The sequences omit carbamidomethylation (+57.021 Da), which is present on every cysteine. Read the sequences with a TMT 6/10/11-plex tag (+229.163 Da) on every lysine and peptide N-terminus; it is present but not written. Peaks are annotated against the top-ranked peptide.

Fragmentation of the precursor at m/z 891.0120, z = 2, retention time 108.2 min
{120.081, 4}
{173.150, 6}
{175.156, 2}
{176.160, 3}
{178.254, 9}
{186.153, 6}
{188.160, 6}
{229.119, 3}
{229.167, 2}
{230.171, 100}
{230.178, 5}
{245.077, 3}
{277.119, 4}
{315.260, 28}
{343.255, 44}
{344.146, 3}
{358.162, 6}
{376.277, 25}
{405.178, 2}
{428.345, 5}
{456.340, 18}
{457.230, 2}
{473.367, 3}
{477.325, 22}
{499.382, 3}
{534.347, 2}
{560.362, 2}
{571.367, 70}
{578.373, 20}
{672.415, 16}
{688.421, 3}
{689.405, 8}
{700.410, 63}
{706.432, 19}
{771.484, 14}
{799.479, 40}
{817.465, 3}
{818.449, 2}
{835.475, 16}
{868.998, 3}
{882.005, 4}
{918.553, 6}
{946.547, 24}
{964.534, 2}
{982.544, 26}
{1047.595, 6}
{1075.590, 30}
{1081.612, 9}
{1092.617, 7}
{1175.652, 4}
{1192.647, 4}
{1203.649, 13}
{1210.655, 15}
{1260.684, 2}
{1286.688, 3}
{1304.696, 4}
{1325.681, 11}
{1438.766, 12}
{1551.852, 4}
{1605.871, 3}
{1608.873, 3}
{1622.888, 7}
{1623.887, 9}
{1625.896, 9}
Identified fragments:
| m/z | ion |
|---|---|
| 376.277 | y1 |
| 477.325 | y2 |
| 578.373 | y3 |
| 706.432 | y4 |
| 835.475 | y5 |
| 982.544 | y6 |
| 1081.612 | y7 |
| 1210.655 | y8 |
| 1325.681 | y9 |
| 1438.766 | y10 |
| 343.255 | b1 |
| 456.340 | b2 |
| 571.367 | b3 |
| 700.410 | b4 |
| 799.479 | b5 |
| 946.547 | b6 |
| 1075.590 | b7 |
| 1203.649 | b8 |
| 1304.696 | b9 |
| 560.362 | y3-18 |
| 688.421 | y4-18 |
| 689.405 | y4-17 |
| 817.465 | y5-18 |
| 818.449 | y5-17 |
| 964.534 | y6-18 |
| 1192.647 | y8-18 |
| 1286.688 | b9-18 |
| 315.260 | a1 |
| 428.345 | a2 |
| 672.415 | a4 |
| 771.484 | a5 |
| 918.553 | a6 |
| 1047.595 | a7 |
| 1175.652 | a8 |
| 882.005 | p-18(2+) |
| 229.119 | internal LD |
| 245.077 | internal DE |
| 277.119 | internal FE |
| 344.146 | internal DEV |
| 358.162 | internal LDE |
| 405.178 | internal FEQ |
| 457.230 | internal LDEV |
| 120.081 | immonium F |
| 230.171 | cleaved tag |
Peptide call: LLDEVFEQTTK
Reliability: 99%
Formula: C75[13C]8H135N15[15N]2O25; Calculated monoisotopic mass: 1780.0024 Da; Precursor error: +3.9 ppm; Backbone bonds with an ion: 10 of 10; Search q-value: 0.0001; Source protein: AAA ATPase (Dhaf_0648, B8FVS7); Measured neutral mass: 1780.009 Da

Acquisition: The sample was obtained from Desulfitobacterium hafniense DCB-2. The enzyme used for digestion was trypsin. For these measurements the instrument was Orbitrap Fusion Lumos and fragmentation was done by HCD.